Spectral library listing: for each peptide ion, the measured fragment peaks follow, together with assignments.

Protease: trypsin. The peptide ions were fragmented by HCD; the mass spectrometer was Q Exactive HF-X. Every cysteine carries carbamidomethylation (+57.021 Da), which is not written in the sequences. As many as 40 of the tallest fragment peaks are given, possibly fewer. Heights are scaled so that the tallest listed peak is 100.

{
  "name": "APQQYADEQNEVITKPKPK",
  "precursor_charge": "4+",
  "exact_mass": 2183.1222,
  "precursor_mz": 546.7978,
  "mz": [910.405,157.136,529.307,185.131,511.751,129.104,512.733,169.100,136.078,141.104,248.164,828.334,425.221,694.326,588.285,715.250,147.115,577.359,927.404,401.210,925.436,101.073,102.057,268.170,774.350,632.881,580.281,823.366,244.169,819.411,217.086,811.555,469.320,383.197,465.254,418.272,659.327,538.763,672.342,354.183],
  "abundance": [100,90,84,52,49,42,34,32,32,32,31,30,30,29,29,27,26,24,22,22,21,20,19,19,16,16,16,16,15,15,15,14,13,13,13,12,12,12,11,11],
  "ion": ["","","","","","y1-18","","b2","imm Y","a2","","","b4","","b5","","y1","y10^2+","","","","imm Q","imm E","","b7","y11-17^2+","","","y2","","","y7","y4","","","","b6","","","internal PQQ"]
}
Confidence: very strong, 99%

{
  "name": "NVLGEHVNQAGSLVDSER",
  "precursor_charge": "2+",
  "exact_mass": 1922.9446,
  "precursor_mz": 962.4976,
  "mz": [953.983,1175.582,855.936,391.198,650.334,706.359,749.406,214.122,106.941,933.476,1274.650,799.391,953.487,862.438,1074.572,454.236,506.228,186.126,945.469,1411.718,175.121,341.151,718.398,944.502,1062.543,651.326,381.218,952.968,849.107,509.281,1597.791,622.350,685.392,1061.534,667.376,991.514,1533.776,106.996,669.330,327.208],
  "abundance": [100,75,59,52,47,44,41,40,37,35,35,35,33,32,30,29,28,28,27,25,24,23,23,23,23,22,21,20,20,19,19,19,18,18,18,18,16,16,16,15],
  "ion": ["parent-17^2+","y11","y16^2+","y3","b6","y13^2+","b7","b2","","y9","y12","y15^2+","parent-18^2+","y8","","","y4","a2","","y13","y1","","","","b10","","","","","","y15","","","y10","","b9","b15","","","b3"]
}
Confidence: very strong, 99%

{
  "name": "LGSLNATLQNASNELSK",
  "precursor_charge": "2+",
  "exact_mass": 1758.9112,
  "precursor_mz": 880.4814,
  "mz": [136.078,1204.636,215.142,1103.573,990.492,1034.567,862.441,1025.513,1153.572,312.160,475.225,1024.510,270.185,290.118,258.148,989.440,1275.671,308.129,243.137,440.298,1266.656,677.358,824.425,1136.548,1389.723,234.148,115.089,1135.551,954.475,1152.571,251.106,973.471,147.115,242.154,240.138,953.472,748.398,133.088,317.150,330.173],
  "abundance": [100,99,89,84,80,80,78,76,72,59,56,55,55,55,52,52,50,47,47,47,45,44,44,43,43,41,39,39,38,38,36,36,33,33,32,32,31,31,29,29],
  "ion": ["","y11","","y10","y9","","y8","","","","","","","","b3","","y12","","","","b13-18","y6","","","y13","y2","","","","","","y9-17","y1","","b3-18","","y7","","",""]
}
Confidence: strong, 90%